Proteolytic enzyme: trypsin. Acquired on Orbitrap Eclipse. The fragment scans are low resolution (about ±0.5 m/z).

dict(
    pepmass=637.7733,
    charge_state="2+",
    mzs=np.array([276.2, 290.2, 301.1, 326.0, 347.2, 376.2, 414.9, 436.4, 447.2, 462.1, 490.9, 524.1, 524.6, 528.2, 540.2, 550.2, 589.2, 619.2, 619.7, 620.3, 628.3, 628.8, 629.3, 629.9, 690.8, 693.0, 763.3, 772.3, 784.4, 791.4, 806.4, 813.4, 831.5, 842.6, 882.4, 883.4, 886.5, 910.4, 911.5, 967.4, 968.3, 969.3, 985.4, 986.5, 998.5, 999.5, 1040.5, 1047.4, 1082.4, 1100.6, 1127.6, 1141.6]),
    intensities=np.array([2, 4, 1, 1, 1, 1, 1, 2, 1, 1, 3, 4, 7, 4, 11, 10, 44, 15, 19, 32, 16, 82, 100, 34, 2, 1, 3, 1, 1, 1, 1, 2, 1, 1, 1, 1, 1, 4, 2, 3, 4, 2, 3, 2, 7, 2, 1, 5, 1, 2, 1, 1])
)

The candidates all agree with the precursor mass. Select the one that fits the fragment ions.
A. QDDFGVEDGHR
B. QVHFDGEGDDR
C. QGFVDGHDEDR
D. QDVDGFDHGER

Select B (QVHFDGEGDDR).

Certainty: 98%
Peak assignments: y2 290.2, y7 763.3, y8 910.4, y9 1047.4, y9^2 524.1, b7 813.4, b9 985.4, b10 1100.6, b9-H2O 967.4, b9-NH3 968.3, prec-H2O^2 628.8, y8 M+1 911.5, b9-NH3 M+1 969.3, b9 M+1 986.5